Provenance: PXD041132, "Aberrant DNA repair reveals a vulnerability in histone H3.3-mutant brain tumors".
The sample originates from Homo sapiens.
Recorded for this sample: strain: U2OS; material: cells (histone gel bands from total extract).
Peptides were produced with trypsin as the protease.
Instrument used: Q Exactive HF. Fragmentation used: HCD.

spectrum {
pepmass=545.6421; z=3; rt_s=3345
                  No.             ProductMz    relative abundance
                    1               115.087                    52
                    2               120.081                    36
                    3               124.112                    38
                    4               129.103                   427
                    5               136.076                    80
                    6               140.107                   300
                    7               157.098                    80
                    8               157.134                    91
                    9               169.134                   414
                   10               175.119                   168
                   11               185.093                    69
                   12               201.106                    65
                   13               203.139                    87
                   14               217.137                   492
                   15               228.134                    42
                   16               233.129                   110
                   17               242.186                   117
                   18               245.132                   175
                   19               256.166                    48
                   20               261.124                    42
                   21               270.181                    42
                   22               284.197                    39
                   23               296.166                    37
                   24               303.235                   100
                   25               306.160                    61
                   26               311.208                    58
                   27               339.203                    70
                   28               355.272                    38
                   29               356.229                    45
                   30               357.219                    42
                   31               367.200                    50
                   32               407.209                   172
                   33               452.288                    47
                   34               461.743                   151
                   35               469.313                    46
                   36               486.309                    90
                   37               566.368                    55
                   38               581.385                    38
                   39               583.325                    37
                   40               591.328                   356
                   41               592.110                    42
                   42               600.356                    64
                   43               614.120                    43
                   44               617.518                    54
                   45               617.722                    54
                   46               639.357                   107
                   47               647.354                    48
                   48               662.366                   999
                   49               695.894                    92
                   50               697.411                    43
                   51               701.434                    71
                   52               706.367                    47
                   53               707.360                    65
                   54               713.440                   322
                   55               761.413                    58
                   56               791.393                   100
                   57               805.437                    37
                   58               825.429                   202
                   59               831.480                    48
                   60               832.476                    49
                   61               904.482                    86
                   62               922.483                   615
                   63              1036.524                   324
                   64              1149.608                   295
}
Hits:
1) IMLKLNPYAK(+56.03)TMR (90%)
Modifications: propionylation on K10
Calculated monoisotopic mass: 1633.9048 Da
Mass error: -0.2 ppm
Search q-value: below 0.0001
Taxon: Homo sapiens
Residues whose order the peaks leave open: none
Annotated peaks: 136.08 imm. Y | 175.12 y1 | 217.14 a2 | 228.13 internal LN | 233.13 internal PY-CO | 242.19 internal LK | 245.13 b2 | 256.17 internal AK(+56.03) | 261.12 internal PY | 296.17 y4^2 | 306.16 y2 | 355.27 internal LKL | 356.23 internal KLN | 357.22 b6^2 | 407.21 y3 | 461.74 y7^2 | 469.31 internal LKLN | 486.31 b4 | 581.39 b5-H2O | 591.33 y4 | 639.36 y10^2 | 662.37 y5 | 695.89 y11^2 | 713.44 b6 | 761.41 y12^2 | 825.43 y6 | 904.48 y7-H2O | 922.48 y7 | 1036.52 y8 | 1149.61 y9